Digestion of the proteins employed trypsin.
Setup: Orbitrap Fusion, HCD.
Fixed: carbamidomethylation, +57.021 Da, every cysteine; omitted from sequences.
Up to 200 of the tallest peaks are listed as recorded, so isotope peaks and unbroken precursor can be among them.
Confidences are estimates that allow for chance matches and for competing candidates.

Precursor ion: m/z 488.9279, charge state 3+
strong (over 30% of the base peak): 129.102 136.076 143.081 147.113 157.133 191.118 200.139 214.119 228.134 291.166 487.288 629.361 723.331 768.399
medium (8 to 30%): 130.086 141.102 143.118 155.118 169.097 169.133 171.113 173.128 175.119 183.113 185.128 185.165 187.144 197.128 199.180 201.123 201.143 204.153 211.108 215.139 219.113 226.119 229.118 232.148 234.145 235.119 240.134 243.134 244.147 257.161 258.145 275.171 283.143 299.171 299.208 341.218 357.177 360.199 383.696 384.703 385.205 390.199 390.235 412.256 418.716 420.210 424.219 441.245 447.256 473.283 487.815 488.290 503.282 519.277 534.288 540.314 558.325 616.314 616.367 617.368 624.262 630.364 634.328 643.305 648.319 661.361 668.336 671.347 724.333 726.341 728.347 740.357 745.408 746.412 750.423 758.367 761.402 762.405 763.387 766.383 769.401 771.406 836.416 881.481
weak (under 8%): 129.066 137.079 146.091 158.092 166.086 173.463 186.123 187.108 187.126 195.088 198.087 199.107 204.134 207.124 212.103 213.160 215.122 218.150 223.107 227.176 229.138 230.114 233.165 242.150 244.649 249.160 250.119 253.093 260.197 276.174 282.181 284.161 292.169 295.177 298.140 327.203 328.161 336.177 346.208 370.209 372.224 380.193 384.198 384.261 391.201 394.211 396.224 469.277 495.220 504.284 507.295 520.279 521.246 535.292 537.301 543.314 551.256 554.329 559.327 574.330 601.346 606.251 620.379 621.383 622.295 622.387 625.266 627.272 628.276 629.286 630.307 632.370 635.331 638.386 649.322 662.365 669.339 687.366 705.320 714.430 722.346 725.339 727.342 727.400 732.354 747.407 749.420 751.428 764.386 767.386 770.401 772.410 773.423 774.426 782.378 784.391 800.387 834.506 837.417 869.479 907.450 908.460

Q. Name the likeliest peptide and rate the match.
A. ELHDEVIAAPVSGK
Confidence: near certain, 99%
Next best: none close

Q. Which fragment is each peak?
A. y(1)-H2O at 129.102; y(1)-NH3 at 130.086; y(1) at 147.113; y(2)-H2O at 186.123; y(2)-NH3 at 187.108; y(2) at 204.134; a(2) at 215.139; AAP internal at 240.134; b(2) at 243.134; y(5)++ at 244.147; y(5)++ isotope at 244.649; PVS internal at 284.161; y(3) at 291.166; y(3) isotope at 292.169; y(4)-H2O at 372.224; b(3) at 380.193; y(4) at 390.235; y(9)-H2O++ at 412.256; y(5)-H2O at 469.277; y(5) at 487.288; y(5) isotope at 488.290; b(4) at 495.220; y(11)-H2O++ at 534.288; y(6)-H2O at 540.314; y(6) at 558.325; y(6) isotope at 559.327; b(5)-H2O at 606.251; b(5) at 624.262; b(5) isotope at 625.266; y(7) at 629.361; y(7) isotope at 630.364; b(6)-H2O at 705.320; b(6) at 723.331; b(6) isotope at 724.333; b(6) 2nd isotope at 725.339; b(7) at 836.416; b(7) isotope at 837.417; b(8) at 907.450; b(8) isotope at 908.460

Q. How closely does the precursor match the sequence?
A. The m/z calculates to 488.9279, so the error is -0.1 ppm.

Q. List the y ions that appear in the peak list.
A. y1, y2, y3, y4, y5, y6 and y7.

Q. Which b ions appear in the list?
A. b2, b3, b4, b5, b6, b7 and b8.

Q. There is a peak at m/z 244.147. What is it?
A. m/z 244.147, ion y(5)++, the last 5 residues (PVSGK), charge 2+.